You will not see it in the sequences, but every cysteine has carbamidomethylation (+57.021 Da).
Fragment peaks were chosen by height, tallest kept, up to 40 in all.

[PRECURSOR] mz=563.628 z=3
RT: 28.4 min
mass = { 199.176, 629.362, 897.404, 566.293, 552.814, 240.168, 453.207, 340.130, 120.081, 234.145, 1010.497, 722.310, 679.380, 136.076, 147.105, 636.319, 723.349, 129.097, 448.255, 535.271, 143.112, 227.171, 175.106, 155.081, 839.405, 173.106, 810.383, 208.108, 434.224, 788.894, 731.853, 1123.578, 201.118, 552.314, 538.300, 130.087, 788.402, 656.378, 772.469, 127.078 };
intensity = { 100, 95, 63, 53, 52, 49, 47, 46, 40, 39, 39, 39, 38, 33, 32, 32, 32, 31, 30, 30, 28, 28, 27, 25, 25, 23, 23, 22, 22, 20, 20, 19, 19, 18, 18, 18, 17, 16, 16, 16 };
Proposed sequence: LLDSHLISSSTTAESK (99%)
Modifications: none; Chemical formula: C71H121N19O28; Monoisotopic mass: 1687.8628 Da; Bonds covered: 10 of 15; Protein match: (wild Malaysian banana) hypothetical protein (GSMUA_100530.1, A0A804K7Z2)
Explained peaks: 130.087 = y1-17 | 234.145 = y2 | 434.224 = y4 | 453.207 = int. LDSH | 535.271 = y5 | 538.300 = a5 | 566.293 = b5 | 636.319 = y6 | 679.380 = b6 | 723.349 = y7 | 731.853 = y14^2 | 788.402 = y15^2 | 810.383 = y8 | 1010.497 = y10 | 1123.578 = y11

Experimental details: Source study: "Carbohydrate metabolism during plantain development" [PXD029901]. Source organism: Musa AAB Group. Fruit pulp proteomes of two plantain banana cultivars were followed from bunch emergence to maturity to study starch and sugar synthesis and breakdown. Five plants per cultivar were sampled repeatedly, one fruit per plant, at successive weeks after bunch emergence (6 to 12 weeks analysed by proteomics), combined with metabolite quantification and flux modelling. The sample: material: fruit pulp; extract: phenol extraction, ammonium acetate precipitation, tryptic digest. Digestion of the proteins employed trypsin. Measured on Q Exactive.